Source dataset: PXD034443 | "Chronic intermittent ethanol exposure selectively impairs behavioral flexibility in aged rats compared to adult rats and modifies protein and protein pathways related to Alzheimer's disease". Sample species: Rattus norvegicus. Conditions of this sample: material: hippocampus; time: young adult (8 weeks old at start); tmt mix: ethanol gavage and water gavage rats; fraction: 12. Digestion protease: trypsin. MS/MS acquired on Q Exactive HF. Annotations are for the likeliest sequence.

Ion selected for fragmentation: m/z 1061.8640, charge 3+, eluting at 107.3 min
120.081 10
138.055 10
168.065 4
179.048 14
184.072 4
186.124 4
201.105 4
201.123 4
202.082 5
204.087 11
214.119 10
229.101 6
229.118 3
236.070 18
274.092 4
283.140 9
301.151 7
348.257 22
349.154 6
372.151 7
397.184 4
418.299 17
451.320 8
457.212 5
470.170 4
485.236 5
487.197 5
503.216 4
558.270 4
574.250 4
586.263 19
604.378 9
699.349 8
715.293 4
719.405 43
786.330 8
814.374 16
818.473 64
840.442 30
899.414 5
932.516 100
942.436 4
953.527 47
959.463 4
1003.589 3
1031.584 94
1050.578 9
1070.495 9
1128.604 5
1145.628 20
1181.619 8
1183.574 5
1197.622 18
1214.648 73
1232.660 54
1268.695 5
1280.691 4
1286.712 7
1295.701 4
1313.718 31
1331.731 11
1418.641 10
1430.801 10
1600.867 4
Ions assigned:
imm F	120.08
y1+	179.05
internal NS-H2O	184.07
internal VN-CO	186.12
internal PM-CO	201.11
internal LD-CO	201.12
internal NS	202.08
internal VN	214.12
internal PM	229.10
internal LD	229.12
y2+	236.07
internal VNS-H2O	283.14
internal VNS	301.15
y3+	349.15
internal DQQ	372.15
b1+	418.30
internal LDQQ	485.24
internal PMGSN	487.20
internal PMGSNV	586.26
b2+	604.38
b3+	719.41
b4+	818.47
b5+	932.52
a6+	1003.59
b6+	1031.58
b7-NH3+	1128.60
b7+	1145.63
b8-H2O+	1214.65
b8+	1232.66
b9-H2O+	1313.72
b9+	1331.73
y13+	1418.64
b10+	1430.80
b12-H2O+	1600.87
Sequences that fit:
  [TMTpro]-IWDVNVNSVVSTFPMGSNVLDQQLGC[Carbamidomethyl], probability 99%
Modified residues: a TMTpro tag on the N-terminus and carbamidomethylation on C26
Monoisotopic mass: 3182.5701 Da
Backbone bonds with an ion: 14 of 25
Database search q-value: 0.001
Order not shown by the fragments: S11-F13, P14-Q23